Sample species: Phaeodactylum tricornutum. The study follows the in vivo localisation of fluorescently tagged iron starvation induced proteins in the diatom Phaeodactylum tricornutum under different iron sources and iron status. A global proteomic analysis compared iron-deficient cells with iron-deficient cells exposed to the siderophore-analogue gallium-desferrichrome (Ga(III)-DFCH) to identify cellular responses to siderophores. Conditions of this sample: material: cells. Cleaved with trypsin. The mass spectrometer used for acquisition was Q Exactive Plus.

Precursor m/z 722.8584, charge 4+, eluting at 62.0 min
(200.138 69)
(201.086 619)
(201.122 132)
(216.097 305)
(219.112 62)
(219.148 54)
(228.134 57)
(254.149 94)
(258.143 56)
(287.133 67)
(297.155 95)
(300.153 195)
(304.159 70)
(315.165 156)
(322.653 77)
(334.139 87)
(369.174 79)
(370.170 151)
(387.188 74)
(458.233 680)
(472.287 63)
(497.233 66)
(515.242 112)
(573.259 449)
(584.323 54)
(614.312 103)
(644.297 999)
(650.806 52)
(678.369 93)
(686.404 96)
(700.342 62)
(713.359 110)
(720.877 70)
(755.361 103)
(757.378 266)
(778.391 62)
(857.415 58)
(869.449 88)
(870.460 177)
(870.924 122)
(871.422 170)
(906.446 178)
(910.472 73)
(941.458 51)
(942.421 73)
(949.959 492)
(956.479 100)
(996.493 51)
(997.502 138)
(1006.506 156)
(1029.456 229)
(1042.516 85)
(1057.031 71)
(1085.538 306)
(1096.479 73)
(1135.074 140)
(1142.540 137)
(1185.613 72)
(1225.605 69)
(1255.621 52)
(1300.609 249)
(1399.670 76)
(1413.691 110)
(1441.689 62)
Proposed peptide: TVAE(cam)RVNSMTIDTIDYTNKQFEAGK - long shot; TVAERVNSM(cam)TIDTIDYTNKQFEAGK - long shot; TVAERVNSMTID(cam)TIDYTNKQFEAGK - long shot
Precursor neutral mass: 2887.404 Da
Peak assignments, assuming the first:
  201.122 b2
  254.149 b3-H2O
  258.143 y3-NH3
  387.188 y4-NH3
  614.312 b5
  650.806 y11²⁺
  1300.609 y11
  1413.691 y12